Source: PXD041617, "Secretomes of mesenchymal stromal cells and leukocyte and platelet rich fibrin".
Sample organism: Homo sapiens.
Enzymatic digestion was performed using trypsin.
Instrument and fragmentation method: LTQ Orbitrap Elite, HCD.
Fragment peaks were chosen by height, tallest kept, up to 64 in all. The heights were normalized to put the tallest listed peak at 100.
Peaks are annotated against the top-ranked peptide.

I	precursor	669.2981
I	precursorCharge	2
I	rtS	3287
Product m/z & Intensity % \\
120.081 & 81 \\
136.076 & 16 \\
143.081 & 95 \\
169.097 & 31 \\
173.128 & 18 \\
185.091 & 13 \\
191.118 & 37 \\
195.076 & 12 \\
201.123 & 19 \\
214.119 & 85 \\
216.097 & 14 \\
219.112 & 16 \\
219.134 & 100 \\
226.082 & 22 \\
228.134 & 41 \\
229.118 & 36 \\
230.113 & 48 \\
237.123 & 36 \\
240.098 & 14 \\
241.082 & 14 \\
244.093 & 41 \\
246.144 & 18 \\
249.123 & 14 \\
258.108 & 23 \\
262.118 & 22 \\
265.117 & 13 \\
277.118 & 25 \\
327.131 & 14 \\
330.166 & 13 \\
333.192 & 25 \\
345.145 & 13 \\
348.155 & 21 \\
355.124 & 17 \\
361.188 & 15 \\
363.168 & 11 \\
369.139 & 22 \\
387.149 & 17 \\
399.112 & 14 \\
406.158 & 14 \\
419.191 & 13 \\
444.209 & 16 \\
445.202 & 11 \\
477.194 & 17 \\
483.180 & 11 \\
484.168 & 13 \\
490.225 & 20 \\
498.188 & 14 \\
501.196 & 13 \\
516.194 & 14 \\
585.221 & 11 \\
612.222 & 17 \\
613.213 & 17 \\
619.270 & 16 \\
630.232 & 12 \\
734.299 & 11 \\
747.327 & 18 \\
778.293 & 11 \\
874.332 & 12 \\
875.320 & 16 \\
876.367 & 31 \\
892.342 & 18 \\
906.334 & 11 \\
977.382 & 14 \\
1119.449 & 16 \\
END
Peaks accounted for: y2 = 219.134, b2 = 143.081, b3 = 214.119, b4 = 361.188, b5 = 490.225, b6 = 619.270, b7 = 747.327, b8 = 876.367, b10 = 1119.449, y2-H2O = 201.123, y3-H2O = 330.166, y4-H2O = 444.209, a4 = 333.192, AFE internal = 348.155, EEQ-H2O internal = 369.139, EEQ internal = 387.149, FEE internal = 406.158, AAFE internal = 419.191, AFEE internal = 477.194, EQEN internal = 501.196, EEQE internal = 516.194, imm(F) = 120.081
Likeliest peptide: AAAFEEQENETV
Reliability: almost certain
Alternatives: none
Mods: none
Elemental formula: C56H84N14O24
Explained intensity: 46%
Protein: Talin-1 (TLN1, Q9Y490)
Observed mass: 1336.582 Da
Specificity: one end was not made by the enzyme